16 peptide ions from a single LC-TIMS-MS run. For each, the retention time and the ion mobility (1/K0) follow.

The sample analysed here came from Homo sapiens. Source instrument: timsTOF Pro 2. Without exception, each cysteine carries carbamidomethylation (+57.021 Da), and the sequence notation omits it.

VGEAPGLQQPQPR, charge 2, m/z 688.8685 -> 1/K0 1.009, RT 41.6 min
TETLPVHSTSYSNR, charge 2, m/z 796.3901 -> 1/K0 1.063, RT 37.8 min
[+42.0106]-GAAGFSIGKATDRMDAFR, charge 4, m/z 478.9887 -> 1/K0 0.800, RT 76.5 min
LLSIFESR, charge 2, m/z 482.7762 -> 1/K0 0.862, RT 68.5 min
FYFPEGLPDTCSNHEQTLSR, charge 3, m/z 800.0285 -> 1/K0 0.962, RT 71.2 min
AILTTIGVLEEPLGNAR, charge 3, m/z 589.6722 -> 1/K0 0.919, RT 87.9 min
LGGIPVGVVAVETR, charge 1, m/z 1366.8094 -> 1/K0 1.422, RT 73.3 min
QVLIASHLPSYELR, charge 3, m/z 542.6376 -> 1/K0 0.905, RT 67.1 min
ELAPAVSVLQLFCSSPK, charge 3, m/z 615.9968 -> 1/K0 0.962, RT 100.5 min
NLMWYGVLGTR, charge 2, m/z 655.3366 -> 1/K0 0.974, RT 82.0 min
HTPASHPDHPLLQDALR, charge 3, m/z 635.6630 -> 1/K0 0.921, RT 40.8 min
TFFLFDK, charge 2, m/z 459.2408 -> 1/K0 0.818, RT 77.9 min
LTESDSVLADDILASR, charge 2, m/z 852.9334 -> 1/K0 1.100, RT 77.5 min
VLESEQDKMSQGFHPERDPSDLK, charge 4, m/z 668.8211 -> 1/K0 0.942, RT 50.2 min
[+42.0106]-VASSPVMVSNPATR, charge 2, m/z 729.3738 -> 1/K0 1.024, RT 44.9 min
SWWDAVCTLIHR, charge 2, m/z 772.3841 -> 1/K0 1.054, RT 93.6 min